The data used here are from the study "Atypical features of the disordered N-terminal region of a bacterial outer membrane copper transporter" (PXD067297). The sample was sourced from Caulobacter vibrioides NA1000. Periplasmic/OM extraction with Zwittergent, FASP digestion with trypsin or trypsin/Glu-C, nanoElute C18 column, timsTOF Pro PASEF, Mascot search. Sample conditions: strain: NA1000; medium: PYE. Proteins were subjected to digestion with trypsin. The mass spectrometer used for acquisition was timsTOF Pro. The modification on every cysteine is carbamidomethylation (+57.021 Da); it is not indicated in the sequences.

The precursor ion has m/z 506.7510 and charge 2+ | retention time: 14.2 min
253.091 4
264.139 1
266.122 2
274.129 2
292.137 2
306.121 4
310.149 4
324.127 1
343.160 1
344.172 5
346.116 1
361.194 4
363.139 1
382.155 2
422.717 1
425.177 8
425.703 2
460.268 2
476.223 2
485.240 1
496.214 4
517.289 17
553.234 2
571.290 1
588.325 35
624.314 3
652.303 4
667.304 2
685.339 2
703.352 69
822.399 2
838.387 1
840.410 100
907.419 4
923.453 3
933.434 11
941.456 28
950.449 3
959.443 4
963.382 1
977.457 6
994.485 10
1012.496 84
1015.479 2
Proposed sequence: ATHDAGVWR (99%)
Formula: C44H65N15O13
Monoisotopic mass: 1011.4886 Da
Precursor mass error: -1.2 ppm
Bonds covered: 8 of 8
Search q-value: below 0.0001
Source protein: Conserved hypothetical cytosolic protein (CCNA_01139, A0A0H3C6K4)
Organism: Caulobacter vibrioides
Order taken from the database: none
Assignments:
253.091 4 internal HD
264.139 1 unassigned
266.122 2 unassigned
274.129 2 unassigned
292.137 2 b(3)-H2O
306.121 4 unassigned
310.149 4 b(3)
324.127 1 internal HDA
343.160 1 internal DAGV
344.172 5 y(2)-NH3
346.116 1 unassigned
361.194 4 y(2)
363.139 1 unassigned
382.155 2 unassigned
422.717 1 unassigned
425.177 8 b(4)
425.703 2 unassigned
460.268 2 y(3)
476.223 2 unassigned
485.240 1 unassigned
496.214 4 b(5)
517.289 17 y(4)
553.234 2 b(6)
571.290 1 y(5)-NH3
588.325 35 y(5)
624.314 3 unassigned
652.303 4 b(7)
667.304 2 unassigned
685.339 2 y(6)-H2O
703.352 69 y(6)
822.399 2 y(7)-H2O
838.387 1 b(8)
840.410 100 y(7)
907.419 4 unassigned
923.453 3 y(8)-H2O
933.434 11 unassigned
941.456 28 y(8)
950.449 3 unassigned
959.443 4 unassigned
963.382 1 unassigned
977.457 6 unassigned
994.485 10 unassigned
1012.496 84 prec
1015.479 2 unassigned